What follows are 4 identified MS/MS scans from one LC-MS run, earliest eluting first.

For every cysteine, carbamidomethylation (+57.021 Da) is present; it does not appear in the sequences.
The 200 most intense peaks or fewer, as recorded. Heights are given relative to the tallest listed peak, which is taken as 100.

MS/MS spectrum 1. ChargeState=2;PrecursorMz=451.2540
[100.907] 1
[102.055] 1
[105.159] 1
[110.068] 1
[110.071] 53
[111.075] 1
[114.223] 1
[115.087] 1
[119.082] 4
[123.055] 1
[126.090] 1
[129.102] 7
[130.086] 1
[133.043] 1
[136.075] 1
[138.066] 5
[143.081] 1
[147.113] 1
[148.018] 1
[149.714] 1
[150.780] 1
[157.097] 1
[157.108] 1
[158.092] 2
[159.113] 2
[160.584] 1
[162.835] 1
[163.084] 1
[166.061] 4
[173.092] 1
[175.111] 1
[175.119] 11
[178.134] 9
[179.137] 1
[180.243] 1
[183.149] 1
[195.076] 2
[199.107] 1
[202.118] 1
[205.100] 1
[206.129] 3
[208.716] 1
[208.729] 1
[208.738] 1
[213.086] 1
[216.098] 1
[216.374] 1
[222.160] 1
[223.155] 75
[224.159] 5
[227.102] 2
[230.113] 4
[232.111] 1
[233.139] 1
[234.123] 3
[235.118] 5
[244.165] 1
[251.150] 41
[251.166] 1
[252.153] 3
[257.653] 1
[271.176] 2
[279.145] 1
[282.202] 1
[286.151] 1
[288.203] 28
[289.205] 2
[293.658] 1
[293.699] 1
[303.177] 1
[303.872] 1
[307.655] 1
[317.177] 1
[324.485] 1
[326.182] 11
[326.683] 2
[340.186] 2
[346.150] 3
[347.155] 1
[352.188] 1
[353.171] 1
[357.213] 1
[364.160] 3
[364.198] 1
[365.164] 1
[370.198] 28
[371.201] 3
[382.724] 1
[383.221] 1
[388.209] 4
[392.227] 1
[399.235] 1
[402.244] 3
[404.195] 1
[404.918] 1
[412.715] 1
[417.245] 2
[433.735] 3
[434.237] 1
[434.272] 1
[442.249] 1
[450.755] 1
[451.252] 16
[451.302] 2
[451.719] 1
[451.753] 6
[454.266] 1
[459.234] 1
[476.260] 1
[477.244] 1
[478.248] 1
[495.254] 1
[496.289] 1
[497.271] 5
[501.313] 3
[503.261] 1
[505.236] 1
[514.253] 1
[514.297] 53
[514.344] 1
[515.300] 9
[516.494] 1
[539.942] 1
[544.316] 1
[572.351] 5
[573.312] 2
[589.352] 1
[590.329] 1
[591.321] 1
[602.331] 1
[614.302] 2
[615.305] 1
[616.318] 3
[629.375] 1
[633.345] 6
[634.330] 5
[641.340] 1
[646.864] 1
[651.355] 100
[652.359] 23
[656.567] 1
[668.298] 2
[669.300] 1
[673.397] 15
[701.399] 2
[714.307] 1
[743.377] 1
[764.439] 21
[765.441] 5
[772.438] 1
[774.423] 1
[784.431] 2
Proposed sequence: HIHPELR [99%]
Precursor mass error: +0.5 ppm; Share of listed intensity explained: 81%; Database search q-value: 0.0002; Order not shown by the fragments: none
Annotation: 102.055 [E immonium], 110.071 [H immonium], 111.075 [H immonium isotope], 157.108 [y1-H2O], 158.092 [y1-NH3], 175.119 [y1], 199.107 [int. PE-CO], 223.155 [a2], 224.159 [a2 isotope], 227.102 [int. PE], 233.139 [b2-H2O], 235.118 [int. HP], 251.150 [b2], 252.153 [b2 isotope], 257.653 [y4++], 271.176 [y2-NH3], 288.203 [y2], 289.205 [y2 isotope], 307.655 [b5++], 317.177 [y5-H2O++], 326.182 [y5++], 326.683 [y5++ isotope], 340.186 [int. PEL], 346.150 [int. HPE-H2O], 347.155 [int. HPE-H2O isotope], 364.160 [int. HPE], 364.198 [b6++], 365.164 [int. HPE isotope], 370.198 [b3-H2O], 371.201 [b3-H2O isotope], 382.724 [y6++], 388.209 [b3], 399.235 [y3-H2O], 417.245 [y3], 442.249 [precursor-H2O++], 451.252 [precursor++], 451.753 [precursor++ isotope], 477.244 [int. IHPE], 478.248 [int. IHPE isotope], 496.289 [y4-H2O], 497.271 [y4-NH3], 514.297 [y4], 515.300 [y4 isotope], 614.302 [b5], 615.305 [b5 isotope], 633.345 [y5-H2O], 634.330 [y5-NH3], 651.355 [y5], 652.359 [y5 isotope], 764.439 [y6], 765.441 [y6 isotope]
Probable second peptide in the scan: TQTAVVQR (2+, m/z 451.76): 230.113 [b2], 303.177 [y2], 402.244 [y3], 501.313 [y4], 572.351 [y5], 673.397 [y6]

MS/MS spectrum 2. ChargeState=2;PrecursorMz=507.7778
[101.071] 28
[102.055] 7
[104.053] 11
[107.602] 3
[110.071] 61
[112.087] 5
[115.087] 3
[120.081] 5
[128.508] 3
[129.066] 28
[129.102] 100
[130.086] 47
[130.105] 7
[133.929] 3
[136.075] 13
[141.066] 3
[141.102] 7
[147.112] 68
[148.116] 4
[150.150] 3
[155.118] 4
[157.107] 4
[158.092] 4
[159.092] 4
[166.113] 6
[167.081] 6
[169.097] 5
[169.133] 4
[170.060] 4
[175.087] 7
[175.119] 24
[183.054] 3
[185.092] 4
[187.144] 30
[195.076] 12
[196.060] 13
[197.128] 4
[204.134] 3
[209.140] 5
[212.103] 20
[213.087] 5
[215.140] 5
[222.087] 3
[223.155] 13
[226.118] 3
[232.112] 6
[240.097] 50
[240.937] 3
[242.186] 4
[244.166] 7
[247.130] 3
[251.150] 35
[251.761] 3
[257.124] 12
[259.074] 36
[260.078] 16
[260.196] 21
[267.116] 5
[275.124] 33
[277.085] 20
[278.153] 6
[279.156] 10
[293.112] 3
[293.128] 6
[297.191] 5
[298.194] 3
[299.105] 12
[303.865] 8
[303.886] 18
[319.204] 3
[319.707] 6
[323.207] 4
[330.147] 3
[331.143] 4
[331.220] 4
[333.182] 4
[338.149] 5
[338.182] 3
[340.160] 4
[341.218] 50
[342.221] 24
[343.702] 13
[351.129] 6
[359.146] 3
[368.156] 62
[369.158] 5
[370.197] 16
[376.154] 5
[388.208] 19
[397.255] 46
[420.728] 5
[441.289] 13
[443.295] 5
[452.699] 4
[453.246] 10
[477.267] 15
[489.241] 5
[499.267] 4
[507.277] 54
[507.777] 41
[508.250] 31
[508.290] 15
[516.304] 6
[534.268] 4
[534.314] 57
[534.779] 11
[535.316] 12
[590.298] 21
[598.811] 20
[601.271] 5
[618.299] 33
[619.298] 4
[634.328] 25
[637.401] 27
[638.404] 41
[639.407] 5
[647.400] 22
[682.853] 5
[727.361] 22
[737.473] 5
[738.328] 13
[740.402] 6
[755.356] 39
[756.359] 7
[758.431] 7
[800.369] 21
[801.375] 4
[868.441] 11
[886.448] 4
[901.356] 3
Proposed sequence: [Gln->pyro-Glu]-QQQIHHIK [99%]
Precursor mass error: +0.4 ppm; Share of listed intensity explained: 45%; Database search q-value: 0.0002; Protein's organism: Homo sapiens; Order not shown by the fragments: Q1-Q2
Annotation: 101.071 [Q immonium], 110.071 [H immonium], 129.102 [y1-H2O], 130.086 [y1-NH3], 130.105 [y1-H2O isotope], 147.112 [y1], 148.116 [y1 isotope], 212.103 [a2], 222.087 [b2-H2O], 240.097 [b2], 242.186 [y2-H2O], 260.196 [y2], 340.160 [a3], 351.129 [b3-NH3], 368.156 [b3], 369.158 [b3 isotope], 388.208 [int. IHH], 397.255 [y3], 499.267 [precursor-NH3++], 507.777 [precursor++], 516.304 [y4-H2O], 534.314 [y4], 535.316 [y4 isotope], 601.271 [b5-NH3], 618.299 [b5], 619.298 [b5 isotope], 647.400 [y5], 727.361 [a6], 738.328 [b6-NH3], 755.356 [b6], 756.359 [b6 isotope], 758.431 [y6-NH3], 868.441 [b7]

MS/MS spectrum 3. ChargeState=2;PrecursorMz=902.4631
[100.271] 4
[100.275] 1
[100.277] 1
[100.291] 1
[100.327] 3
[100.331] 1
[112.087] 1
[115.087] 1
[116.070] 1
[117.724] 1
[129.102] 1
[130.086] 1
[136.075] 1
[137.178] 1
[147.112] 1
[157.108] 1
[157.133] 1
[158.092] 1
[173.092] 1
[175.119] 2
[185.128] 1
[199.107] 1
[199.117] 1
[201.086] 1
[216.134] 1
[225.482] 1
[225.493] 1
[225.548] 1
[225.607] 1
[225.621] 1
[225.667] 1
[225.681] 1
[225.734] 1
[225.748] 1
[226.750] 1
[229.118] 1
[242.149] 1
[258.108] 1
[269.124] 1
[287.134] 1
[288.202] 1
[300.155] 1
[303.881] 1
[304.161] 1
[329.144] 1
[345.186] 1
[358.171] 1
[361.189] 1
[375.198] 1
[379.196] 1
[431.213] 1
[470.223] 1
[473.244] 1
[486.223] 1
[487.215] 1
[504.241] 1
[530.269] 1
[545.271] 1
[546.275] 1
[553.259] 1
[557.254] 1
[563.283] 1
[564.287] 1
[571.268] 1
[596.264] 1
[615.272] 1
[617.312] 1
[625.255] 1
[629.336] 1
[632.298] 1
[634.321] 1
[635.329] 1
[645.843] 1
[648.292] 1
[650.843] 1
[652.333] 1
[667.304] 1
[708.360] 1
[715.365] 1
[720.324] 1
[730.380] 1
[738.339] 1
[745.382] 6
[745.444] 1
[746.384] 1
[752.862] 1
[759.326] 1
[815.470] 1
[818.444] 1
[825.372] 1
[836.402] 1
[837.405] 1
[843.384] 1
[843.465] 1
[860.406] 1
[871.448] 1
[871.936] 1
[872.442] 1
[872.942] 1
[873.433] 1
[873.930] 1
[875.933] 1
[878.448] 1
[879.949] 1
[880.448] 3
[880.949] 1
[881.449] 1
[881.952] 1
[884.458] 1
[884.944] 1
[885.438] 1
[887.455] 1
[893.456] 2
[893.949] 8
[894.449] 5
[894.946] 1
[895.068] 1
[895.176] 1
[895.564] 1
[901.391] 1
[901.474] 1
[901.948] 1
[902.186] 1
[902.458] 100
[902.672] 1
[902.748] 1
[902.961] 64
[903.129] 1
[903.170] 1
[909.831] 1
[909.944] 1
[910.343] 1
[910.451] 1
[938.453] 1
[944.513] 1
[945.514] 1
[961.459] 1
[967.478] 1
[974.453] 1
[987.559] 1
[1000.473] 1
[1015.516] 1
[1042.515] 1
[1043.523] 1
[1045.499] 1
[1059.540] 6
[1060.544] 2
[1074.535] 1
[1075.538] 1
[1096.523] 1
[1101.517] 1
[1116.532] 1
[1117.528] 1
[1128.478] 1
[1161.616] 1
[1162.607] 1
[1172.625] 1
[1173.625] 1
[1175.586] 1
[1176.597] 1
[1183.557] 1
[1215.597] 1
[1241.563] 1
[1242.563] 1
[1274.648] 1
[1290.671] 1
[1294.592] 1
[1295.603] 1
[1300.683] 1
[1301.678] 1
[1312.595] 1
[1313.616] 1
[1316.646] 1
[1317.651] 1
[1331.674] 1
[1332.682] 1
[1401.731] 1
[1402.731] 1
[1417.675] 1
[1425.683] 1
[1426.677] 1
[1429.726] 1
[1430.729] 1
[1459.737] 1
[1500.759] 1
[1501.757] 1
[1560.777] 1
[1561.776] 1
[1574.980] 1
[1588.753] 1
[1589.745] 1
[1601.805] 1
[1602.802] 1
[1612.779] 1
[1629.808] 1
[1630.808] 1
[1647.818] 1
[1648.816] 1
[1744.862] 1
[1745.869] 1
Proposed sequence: RSTQGVTLTDLQEAER [99%]
Precursor mass error: -0.3 ppm; Share of listed intensity explained: 86%; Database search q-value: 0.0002; Protein's organism: Homo sapiens; Order not shown by the fragments: none
Annotation: 112.087 [R-NH3 immonium], 157.108 [y1-H2O], 158.092 [y1-NH3], 173.092 [int. EA-CO], 175.119 [y1], 201.086 [int. EA], 229.118 [int. DL], 242.149 [int. LQ], 258.108 [int. QE], 287.134 [y2-NH3], 304.161 [y2], 329.144 [int. QEA], 345.186 [b3], 358.171 [y3-NH3], 375.198 [y3], 431.213 [int. TLTD], 473.244 [b4], 487.215 [y4-NH3], 504.241 [y4], 530.269 [b5], 615.272 [y5-NH3], 629.336 [b6], 632.298 [y5], 650.843 [b12++], 715.365 [b13++], 730.380 [b7], 745.382 [y6], 746.384 [y6 isotope], 815.470 [a8], 843.384 [y7-NH3], 843.465 [b8], 860.406 [y7], 893.456 [precursor-H2O++], 893.949 [precursor-NH3++], 894.449 [precursor-NH3++ isotope], 894.946 [precursor-NH3++ 2nd isotope], 902.458 [precursor++], 902.961 [precursor++ isotope], 944.513 [b9], 945.514 [b9 isotope], 961.459 [y8], 1042.515 [b10-NH3], 1043.523 [b10-NH3 isotope], 1059.540 [b10], 1060.544 [b10 isotope], 1074.535 [y9], 1075.538 [y9 isotope], 1172.625 [b11], 1173.625 [b11 isotope], 1175.586 [y10], 1176.597 [y10 isotope], 1274.648 [y11], 1300.683 [b12], 1301.678 [b12 isotope], 1331.674 [y12], 1332.682 [y12 isotope], 1401.731 [a13], 1402.731 [a13 isotope], 1429.726 [b13], 1430.729 [b13 isotope], 1459.737 [y13], 1500.759 [b14], 1501.757 [b14 isotope], 1560.777 [y14], 1561.776 [y14 isotope], 1601.805 [a15], 1602.802 [a15 isotope], 1612.779 [b15-NH3], 1629.808 [b15], 1630.808 [b15 isotope], 1647.818 [y15], 1648.816 [y15 isotope]

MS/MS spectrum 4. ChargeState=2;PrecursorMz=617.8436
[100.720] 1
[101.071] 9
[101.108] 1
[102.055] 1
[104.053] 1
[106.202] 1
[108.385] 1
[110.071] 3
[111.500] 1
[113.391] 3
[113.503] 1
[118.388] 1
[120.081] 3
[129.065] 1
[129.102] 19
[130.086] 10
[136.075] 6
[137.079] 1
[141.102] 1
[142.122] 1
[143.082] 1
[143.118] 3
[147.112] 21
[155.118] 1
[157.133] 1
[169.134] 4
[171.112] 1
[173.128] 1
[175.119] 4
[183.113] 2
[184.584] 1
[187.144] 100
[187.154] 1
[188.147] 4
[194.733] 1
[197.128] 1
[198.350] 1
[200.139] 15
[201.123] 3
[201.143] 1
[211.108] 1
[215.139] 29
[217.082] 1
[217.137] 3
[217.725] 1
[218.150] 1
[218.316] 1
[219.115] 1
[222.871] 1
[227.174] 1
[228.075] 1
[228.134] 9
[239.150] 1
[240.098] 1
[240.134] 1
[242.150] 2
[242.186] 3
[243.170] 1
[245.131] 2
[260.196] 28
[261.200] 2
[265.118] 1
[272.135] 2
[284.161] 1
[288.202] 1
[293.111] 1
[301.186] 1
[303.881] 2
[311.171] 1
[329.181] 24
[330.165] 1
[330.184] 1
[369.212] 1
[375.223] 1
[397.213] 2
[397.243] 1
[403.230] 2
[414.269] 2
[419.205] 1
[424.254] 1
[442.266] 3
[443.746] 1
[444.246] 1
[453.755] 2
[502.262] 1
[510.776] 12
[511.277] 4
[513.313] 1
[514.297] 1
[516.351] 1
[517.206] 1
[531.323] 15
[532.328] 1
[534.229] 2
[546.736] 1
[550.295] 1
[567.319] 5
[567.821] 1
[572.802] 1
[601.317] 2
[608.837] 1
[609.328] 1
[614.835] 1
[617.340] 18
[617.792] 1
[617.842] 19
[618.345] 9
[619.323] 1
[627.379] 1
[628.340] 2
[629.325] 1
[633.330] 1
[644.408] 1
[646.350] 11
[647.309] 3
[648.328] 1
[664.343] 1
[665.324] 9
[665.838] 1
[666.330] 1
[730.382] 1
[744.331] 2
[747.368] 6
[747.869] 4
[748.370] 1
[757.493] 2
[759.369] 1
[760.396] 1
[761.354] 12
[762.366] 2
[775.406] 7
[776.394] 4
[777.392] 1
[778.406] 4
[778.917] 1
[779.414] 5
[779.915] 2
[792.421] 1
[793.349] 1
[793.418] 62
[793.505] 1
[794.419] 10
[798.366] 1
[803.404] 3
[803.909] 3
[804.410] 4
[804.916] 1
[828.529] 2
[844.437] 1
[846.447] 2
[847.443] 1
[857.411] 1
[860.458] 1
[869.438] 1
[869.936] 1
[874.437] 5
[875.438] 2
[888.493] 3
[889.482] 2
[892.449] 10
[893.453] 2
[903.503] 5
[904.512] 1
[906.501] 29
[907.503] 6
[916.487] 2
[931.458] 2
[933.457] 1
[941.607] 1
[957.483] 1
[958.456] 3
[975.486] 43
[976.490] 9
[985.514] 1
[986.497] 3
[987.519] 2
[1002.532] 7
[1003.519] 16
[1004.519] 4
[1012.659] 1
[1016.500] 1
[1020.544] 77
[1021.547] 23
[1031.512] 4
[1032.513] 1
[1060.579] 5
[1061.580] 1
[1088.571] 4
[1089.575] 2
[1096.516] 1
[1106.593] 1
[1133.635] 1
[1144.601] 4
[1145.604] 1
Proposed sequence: TLNIFDRDLK [99%]
Precursor mass error: +0.7 ppm; Share of listed intensity explained: 75%; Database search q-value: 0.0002; Protein's organism: Homo sapiens; Order not shown by the fragments: none
Annotation: 101.108 [K immonium], 120.081 [F immonium], 129.102 [y1-H2O], 130.086 [y1-NH3], 147.112 [y1], 187.144 [a2], 188.147 [a2 isotope], 197.128 [b2-H2O], 200.139 [int. LN-CO], 201.143 [int. LN-CO isotope], 215.139 [b2], 228.134 [int. LN], 242.186 [y2-H2O], 243.170 [y2-NH3], 260.196 [y2], 261.200 [y2 isotope], 272.135 [int. DR], 301.186 [a3], 311.171 [b3-H2O], 329.181 [b3], 330.184 [b3 isotope], 375.223 [y3], 397.213 [y6++], 414.269 [a4], 419.205 [int. FDR], 424.254 [b4-H2O], 442.266 [b4], 453.755 [y7++], 502.262 [y8-NH3++], 510.776 [y8++], 511.277 [y8++ isotope], 513.313 [y4-H2O], 514.297 [y4-NH3], 531.323 [y4], 532.328 [y4 isotope], 534.229 [int. FDRD], 567.319 [y9++], 567.821 [y9++ isotope], 608.837 [precursor-H2O++], 609.328 [precursor-NH3++], 617.842 [precursor++], 618.345 [precursor++ isotope], 628.340 [y5-H2O], 629.325 [y5-NH3], 646.350 [y5], 775.406 [y6-H2O], 776.394 [y6-NH3], 777.392 [y6-NH3 isotope], 793.418 [y6], 794.419 [y6 isotope], 860.458 [b7], 888.493 [y7-H2O], 889.482 [y7-NH3], 906.501 [y7], 907.503 [y7 isotope], 957.483 [b8-H2O], 958.456 [b8-NH3], 975.486 [b8], 976.490 [b8 isotope], 1002.532 [y8-H2O], 1003.519 [y8-NH3], 1004.519 [y8-NH3 isotope], 1020.544 [y8], 1021.547 [y8 isotope], 1060.579 [a9], 1061.580 [a9 isotope], 1088.571 [b9], 1089.575 [b9 isotope], 1133.635 [y9]

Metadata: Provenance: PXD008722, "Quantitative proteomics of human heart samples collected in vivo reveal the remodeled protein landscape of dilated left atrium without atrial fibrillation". Organism: Homo sapiens. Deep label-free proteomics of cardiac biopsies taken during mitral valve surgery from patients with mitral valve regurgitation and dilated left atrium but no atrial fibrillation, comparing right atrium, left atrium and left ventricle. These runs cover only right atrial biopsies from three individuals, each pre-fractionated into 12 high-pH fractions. Sample details: material: right atrium biopsy; clinical group: mitral valve regurgitation; fraction: 11. Digestion of the proteins employed trypsin. For these measurements the instrument was Q Exactive and fragmentation was done by HCD.